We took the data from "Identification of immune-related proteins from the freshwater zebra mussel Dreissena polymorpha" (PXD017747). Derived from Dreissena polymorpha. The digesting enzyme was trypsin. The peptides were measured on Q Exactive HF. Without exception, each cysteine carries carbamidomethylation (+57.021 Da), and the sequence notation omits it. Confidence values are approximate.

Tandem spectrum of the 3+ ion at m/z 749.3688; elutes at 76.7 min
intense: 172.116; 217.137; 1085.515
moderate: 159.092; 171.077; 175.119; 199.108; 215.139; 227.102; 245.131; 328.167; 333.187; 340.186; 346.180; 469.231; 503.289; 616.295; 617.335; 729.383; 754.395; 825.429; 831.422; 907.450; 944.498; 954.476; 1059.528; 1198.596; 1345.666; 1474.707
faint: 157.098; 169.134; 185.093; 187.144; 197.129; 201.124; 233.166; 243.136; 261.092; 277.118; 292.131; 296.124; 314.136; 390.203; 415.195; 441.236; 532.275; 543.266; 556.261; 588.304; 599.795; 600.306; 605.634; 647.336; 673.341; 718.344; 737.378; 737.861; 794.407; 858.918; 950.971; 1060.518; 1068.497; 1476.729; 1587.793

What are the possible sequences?
MLTSPELEFIMEAHNGISAR
Probability correct: 0.99

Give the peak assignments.
175.119: y1, 333.187: y3, 503.289: y5, 617.335: y6, 754.395: y7, 825.429: y8, 954.476: y9, 1085.515: y10, 543.266: y10++, 1198.596: y11, 599.795: y11++, 1345.666: y12, 673.341: y12++, 1474.707: y13, 737.861: y13++, 1587.793: y14, 794.407: y14++, 858.918: y15++, 907.450: y16++, 950.971: y17++, 245.131: b2, 346.180: b3, 600.306: y6-NH3, 737.378: y7-NH3, 469.231: y9-NH3++, 1068.497: y10-NH3, 328.167: b3-H2O, 415.195: b4-H2O, 217.137: a2, 157.098: int(SP-CO), 185.093: int(SP), 187.144: int(LT-CO), 197.129: int(LT-H2O), 199.108: int(PE-CO), 201.124: int(IS), 215.139: int(LT), 227.102: int(PE), 243.136: int(EL), 261.092: int(ME), 277.118: int(EF), 296.124: int(SPE-H2O), 314.136: int(SPE), 340.186: int(PEL), 390.203: int(LEF), 616.295: int(PELEF), 729.383: int(PELEFI)

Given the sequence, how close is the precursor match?
The m/z should be 749.3697 in theory, so the error is -1.1 ppm.